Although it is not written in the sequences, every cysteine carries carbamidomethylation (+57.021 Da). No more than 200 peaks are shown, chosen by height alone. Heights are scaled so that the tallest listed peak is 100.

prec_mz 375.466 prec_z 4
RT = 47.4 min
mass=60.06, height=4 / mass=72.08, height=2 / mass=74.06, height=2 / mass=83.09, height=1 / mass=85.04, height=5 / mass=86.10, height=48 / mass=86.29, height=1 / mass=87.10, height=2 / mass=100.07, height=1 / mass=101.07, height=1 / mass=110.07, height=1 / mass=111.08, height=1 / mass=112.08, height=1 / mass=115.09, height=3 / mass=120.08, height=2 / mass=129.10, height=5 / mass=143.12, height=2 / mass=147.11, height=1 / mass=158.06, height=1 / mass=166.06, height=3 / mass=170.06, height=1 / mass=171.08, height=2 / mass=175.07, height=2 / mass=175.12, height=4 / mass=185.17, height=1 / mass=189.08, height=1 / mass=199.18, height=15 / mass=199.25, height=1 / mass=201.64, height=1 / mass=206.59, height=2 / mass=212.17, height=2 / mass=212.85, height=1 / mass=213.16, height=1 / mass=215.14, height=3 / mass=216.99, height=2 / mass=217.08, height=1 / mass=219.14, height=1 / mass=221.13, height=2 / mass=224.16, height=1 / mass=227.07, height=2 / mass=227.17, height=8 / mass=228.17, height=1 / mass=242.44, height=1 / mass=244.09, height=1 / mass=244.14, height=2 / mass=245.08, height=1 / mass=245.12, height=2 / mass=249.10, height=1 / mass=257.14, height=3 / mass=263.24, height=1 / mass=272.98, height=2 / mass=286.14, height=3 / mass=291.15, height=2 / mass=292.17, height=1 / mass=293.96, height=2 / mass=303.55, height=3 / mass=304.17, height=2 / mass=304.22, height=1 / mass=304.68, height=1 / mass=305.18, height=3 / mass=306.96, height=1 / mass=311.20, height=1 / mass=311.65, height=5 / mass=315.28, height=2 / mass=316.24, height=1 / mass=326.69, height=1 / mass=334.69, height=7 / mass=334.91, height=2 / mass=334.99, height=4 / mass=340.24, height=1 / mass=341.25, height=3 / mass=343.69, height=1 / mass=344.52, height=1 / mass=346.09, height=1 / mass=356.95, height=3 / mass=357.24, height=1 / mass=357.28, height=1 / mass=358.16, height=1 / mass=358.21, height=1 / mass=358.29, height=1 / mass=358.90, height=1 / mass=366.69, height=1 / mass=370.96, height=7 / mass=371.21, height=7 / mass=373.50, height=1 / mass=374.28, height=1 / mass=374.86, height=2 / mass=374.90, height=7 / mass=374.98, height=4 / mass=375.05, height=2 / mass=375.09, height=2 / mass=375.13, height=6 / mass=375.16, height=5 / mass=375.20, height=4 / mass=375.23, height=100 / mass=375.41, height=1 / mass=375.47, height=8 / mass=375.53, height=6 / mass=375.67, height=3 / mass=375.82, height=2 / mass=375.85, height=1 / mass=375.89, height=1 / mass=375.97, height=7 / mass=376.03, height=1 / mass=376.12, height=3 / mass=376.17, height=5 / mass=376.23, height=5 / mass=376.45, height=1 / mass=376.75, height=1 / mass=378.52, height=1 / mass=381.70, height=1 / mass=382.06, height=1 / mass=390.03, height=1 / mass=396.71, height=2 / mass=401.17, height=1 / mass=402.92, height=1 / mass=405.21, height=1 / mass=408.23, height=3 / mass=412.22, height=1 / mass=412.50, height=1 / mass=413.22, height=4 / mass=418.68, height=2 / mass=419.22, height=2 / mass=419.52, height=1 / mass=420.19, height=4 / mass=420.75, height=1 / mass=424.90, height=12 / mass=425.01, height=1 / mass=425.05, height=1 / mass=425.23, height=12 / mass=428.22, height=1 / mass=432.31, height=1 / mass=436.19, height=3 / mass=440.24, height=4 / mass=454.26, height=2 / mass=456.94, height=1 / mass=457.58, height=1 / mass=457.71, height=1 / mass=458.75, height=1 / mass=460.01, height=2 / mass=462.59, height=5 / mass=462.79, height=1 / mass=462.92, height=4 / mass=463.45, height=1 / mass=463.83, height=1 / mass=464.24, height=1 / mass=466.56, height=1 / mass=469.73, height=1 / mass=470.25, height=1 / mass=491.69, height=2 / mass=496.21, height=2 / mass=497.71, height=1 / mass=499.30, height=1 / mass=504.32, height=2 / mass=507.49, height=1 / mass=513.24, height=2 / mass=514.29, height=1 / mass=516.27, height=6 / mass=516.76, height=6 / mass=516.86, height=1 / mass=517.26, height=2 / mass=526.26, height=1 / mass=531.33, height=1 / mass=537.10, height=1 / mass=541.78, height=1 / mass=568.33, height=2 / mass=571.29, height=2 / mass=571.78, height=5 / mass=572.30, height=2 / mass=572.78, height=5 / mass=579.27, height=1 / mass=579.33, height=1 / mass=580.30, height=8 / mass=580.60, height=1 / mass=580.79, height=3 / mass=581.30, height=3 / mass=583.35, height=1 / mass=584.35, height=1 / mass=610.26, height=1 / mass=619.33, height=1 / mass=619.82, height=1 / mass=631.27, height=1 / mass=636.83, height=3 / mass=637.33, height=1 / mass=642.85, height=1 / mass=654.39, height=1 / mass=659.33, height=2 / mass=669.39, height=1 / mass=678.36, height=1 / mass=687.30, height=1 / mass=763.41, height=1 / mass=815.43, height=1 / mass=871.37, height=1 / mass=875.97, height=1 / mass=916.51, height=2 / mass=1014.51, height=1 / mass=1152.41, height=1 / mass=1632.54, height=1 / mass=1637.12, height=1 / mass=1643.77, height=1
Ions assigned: 175.12 y1, 201.64 y3^2, 531.33 y4, 408.23 y6^2, 916.51 y7, 458.75 y7^2, 516.27 y8^2, 344.52 y8^3, 580.30 y9^2, 636.83 y10^2, 424.90 y10^3, 462.59 y11^3, 227.17 b2, 583.35 b5, 514.29 y4-17, 1014.51 y8-17, 571.29 y9-18^2, 571.78 y9-17^2, 199.18 a2, 370.96 prec-18^4, 371.21 prec-17^4, 375.47 prec^4, 217.08 DT internal, 513.24 FHEV internal, 72.08 immonium V, 74.06 immonium T, 86.10 immonium L/I, 101.07 immonium Q, 110.07 immonium H, 120.08 immonium F, 462.92 y11^3 iso1, 516.76 y8^2 iso1, 637.33 y10^2 iso1
Rank 1: LLLQDTFHEVKR (prob. 0.98)
Mods: none
Bonds covered: 9 of 11
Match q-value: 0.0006
Residues whose order the peaks leave open: F7-H8, V10-K11

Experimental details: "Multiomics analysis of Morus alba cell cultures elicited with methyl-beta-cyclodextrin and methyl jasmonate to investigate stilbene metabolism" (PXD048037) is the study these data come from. Taxon: Morus alba. Experimental condition: material: suspension culture cells; extract: total protein, phenol extraction, tryptic digest. Proteolysis was carried out with trypsin. Instrument = 6550 iFunnel Q-TOF LC/MS; fragmentation = CID.